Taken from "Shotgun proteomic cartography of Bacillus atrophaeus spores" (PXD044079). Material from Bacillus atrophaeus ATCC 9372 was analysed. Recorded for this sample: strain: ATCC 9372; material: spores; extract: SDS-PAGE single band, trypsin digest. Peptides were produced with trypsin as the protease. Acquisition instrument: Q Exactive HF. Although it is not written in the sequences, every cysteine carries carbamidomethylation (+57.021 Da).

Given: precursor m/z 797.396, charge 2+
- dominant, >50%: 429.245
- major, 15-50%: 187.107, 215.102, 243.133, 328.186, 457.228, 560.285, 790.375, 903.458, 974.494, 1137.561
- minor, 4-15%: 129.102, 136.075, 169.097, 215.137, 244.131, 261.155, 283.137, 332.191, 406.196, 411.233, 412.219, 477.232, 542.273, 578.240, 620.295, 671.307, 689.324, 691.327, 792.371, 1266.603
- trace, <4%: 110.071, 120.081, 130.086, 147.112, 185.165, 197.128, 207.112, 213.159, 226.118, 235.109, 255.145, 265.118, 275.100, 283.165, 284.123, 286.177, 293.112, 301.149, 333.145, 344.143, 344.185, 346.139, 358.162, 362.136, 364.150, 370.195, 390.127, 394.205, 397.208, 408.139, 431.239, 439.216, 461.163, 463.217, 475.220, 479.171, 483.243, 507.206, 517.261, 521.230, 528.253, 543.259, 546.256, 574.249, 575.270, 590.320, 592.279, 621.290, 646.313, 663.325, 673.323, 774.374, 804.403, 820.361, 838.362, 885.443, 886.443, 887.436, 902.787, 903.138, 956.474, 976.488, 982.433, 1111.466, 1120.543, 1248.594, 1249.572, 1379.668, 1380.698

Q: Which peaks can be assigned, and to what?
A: 147.11: y(1), 261.16: y(2), 332.19: y(3), 429.25: y(4), 560.29: y(5), 689.32: y(6), 790.38: y(7), 903.46: y(8), 974.49: y(9), 1137.56: y(10), 1266.60: y(11), 215.10: b(2), 328.19: b(3), 457.23: b(4), 620.30: b(5), 691.33: b(6), 129.10: y(1)-H2O, 130.09: y(1)-NH3, 244.13: y(2)-NH3, 411.23: y(4)-H2O, 412.22: y(4)-NH3, 543.26: y(5)-NH3, 885.44: y(8)-H2O, 1248.59: y(11)-H2O, 1249.57: y(11)-NH3, 439.22: b(4)-H2O, 673.32: b(6)-H2O, 187.11: a(2), 169.10: internal PA, 185.17: internal VI-CO, 197.13: internal LT-H2O, 207.11: internal YA-CO, 213.16: internal VI, 215.14: internal LT, 235.11: internal YA, 243.13: internal IE, 265.12: internal EY-CO, 275.10: internal EY-H2O, 283.14: internal PAN, 286.18: internal ALT, 293.11: internal EY, 346.14: internal EYA-H2O, 362.14: internal TEM, 364.15: internal EYA, 406.20: internal IEY, 475.22: internal LTEM, 477.23: internal IEYA, 136.08: Imm-Y

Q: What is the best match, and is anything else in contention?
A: DVIEYALTEMPANK
Confidence in the match: confident

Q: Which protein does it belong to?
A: Spore peptidoglycan hydrolase (BATR1942_18690, A0ABN3ZFU9), residues 297 to 310.

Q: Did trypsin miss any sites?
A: Missed sites: 0.

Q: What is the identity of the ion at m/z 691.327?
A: At m/z 691.327: b(6), corresponding to the first 6 residues (DVIEYA), charge 1+.

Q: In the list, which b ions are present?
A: b2, b3, b4, b5 and b6.